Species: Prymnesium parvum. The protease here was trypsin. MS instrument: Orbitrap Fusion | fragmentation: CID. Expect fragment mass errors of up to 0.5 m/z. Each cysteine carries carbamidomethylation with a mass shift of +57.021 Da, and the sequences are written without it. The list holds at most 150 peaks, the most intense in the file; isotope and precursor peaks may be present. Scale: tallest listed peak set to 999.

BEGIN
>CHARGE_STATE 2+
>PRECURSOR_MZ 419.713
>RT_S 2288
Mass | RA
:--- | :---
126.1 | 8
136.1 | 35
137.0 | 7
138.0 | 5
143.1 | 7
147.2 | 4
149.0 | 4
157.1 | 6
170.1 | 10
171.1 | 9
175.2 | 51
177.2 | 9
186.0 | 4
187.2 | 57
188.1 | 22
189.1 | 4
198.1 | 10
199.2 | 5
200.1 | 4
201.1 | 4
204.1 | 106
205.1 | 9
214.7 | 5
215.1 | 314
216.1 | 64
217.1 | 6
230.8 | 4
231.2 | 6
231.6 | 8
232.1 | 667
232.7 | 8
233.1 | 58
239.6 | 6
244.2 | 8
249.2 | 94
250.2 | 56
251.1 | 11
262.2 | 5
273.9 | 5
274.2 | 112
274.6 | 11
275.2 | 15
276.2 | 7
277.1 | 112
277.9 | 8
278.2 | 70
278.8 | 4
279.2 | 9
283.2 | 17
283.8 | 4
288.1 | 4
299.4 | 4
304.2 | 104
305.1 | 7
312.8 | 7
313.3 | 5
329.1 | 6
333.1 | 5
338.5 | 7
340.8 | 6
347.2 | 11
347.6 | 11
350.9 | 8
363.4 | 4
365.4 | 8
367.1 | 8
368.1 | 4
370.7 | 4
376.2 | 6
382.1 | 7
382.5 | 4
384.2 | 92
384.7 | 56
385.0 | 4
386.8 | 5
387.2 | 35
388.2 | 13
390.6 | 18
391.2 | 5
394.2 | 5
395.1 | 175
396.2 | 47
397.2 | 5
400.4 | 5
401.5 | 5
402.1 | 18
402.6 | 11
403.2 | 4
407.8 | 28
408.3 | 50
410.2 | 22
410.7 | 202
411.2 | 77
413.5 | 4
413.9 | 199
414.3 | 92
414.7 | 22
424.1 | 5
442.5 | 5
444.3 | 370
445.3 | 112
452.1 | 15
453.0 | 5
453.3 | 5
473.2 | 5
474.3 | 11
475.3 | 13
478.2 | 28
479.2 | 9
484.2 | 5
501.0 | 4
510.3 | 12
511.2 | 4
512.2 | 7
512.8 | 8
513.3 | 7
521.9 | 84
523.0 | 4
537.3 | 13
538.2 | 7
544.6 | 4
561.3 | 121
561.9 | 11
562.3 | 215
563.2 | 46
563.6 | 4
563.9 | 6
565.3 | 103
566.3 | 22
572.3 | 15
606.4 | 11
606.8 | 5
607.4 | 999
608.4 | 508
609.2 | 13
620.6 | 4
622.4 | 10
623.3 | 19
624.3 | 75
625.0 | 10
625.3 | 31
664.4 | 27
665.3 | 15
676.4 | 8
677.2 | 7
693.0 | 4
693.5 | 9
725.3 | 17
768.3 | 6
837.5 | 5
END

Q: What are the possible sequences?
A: ACYGIVR 99%

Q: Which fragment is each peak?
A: y5 (607.4) | b2 (232.1) | y5 M+1 (608.4) | y4 (444.3) | precursor-H2O^2 (410.7) | b3 (395.1) | y2 (274.2) | y4 M+1 (445.3) | a2 (204.1) | y5^2 (304.2) | b5 (565.3) | y6^2 (384.2) | y1 (175.2) | b3 M+1 (396.2) | immonium Y (136.1) | y3 (387.2) | b6 (664.4) | b5 M+1 (566.3) | b6 M+1 (665.3)

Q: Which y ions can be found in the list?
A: y1, y2, y3, y4, y5 and y6.

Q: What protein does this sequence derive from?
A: 40S ribosomal protein S3 (AB1Y20_010291, A0AB34K8H5), residues 118 to 124.